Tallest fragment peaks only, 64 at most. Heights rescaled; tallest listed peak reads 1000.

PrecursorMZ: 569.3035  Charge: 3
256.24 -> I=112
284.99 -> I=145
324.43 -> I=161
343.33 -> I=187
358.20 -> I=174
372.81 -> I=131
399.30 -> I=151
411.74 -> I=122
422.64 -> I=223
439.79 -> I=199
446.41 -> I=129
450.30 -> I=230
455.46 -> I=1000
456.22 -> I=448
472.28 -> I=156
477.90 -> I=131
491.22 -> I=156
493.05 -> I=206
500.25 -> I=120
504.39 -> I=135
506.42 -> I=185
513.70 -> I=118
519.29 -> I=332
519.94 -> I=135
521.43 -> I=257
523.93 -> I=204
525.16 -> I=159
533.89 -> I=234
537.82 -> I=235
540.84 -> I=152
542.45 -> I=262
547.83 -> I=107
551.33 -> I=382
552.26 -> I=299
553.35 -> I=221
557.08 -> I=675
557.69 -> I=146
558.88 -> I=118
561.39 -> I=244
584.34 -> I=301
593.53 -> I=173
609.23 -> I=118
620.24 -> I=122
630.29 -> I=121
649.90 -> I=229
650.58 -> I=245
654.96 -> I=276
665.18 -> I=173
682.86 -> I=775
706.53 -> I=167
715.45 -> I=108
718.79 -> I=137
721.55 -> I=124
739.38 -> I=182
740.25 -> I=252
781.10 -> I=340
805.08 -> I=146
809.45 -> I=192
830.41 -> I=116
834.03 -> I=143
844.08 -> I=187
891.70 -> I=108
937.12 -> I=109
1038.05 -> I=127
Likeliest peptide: EVLPLKNDFEAQFR
Conf.: 0.99
Modifications: none
Elemental formula: C78H120N20O23
Monoisotopic mass: 1704.8835 Da
Mass error: +3.0 ppm
Bond coverage: 6 of 13
Protein match: PDZ domain-containing protein (Amuc_2107, B2UPN8)
Protein's organism: Akkermansia muciniphila
Observed mass: 1704.889 Da
Annotation:
450.30,y3
521.43,y4
513.70,y8^2
682.86,y11^2
739.38,y12^2
455.46,b8^2
593.53,b10^2
584.34,b10-H2O^2

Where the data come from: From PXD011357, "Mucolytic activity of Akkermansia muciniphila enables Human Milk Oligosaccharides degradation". Sample origin: Akkermansia muciniphila ATCC BAA-835. Sample conditions: strain: Muc T (ATCC BAA-835); material: cells; genotype: wild type; medium: basal medium with 0.5% purified mucin; time: 15 h. Protein cleavage by trypsin. Data were collected with CID fragmentation on LTQ Orbitrap. Fragment m/z values are accurate only to about 0.5.